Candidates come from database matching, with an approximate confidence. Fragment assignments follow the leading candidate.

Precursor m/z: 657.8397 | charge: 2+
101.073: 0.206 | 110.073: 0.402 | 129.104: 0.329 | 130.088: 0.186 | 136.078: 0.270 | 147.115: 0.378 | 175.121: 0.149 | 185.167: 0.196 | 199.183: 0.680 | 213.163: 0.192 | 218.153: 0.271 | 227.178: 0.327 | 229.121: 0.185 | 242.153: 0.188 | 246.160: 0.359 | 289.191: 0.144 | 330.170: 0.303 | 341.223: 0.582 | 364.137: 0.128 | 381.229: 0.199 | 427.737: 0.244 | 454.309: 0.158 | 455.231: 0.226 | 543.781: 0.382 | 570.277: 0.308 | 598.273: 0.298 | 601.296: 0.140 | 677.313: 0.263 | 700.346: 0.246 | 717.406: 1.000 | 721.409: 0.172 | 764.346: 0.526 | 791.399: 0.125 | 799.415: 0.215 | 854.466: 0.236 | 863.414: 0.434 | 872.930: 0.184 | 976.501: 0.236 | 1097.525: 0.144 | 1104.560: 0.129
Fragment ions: 147.115: y1 +K | 218.153: y2 +A | 289.191: y3 +A | 717.406: y7 | 854.466: y8 +H | 427.737: y8²⁺ | 543.781: y10²⁺ +TM | 601.296: y11²⁺ +D | 229.121: b2 +LD | 330.170: b3 +T | 598.273: b5 +MH | 1097.525: b10 | 129.104: y1-H2O | 130.088: y1-NH3 | 677.313: b6-H2O | 764.346: b7-H2O | 570.277: a5 | 110.073: Imm-H
Top hit: LDTMHPSMLAAK
ID confidence: 99%
Monoisotopic mass: 1313.6472 Da
Bond coverage: 8 of 11
Measured neutral mass: 1313.665 Da
Stretches of unproven order: P6-L9

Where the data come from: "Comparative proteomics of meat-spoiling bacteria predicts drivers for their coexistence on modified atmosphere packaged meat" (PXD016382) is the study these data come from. The sample: material: bacterial cells; medium: meat simulation medium; time: exponential growth phase. For digestion, trypsin was used. MS2 spectra: HCD, acquired on Q Exactive HF-X.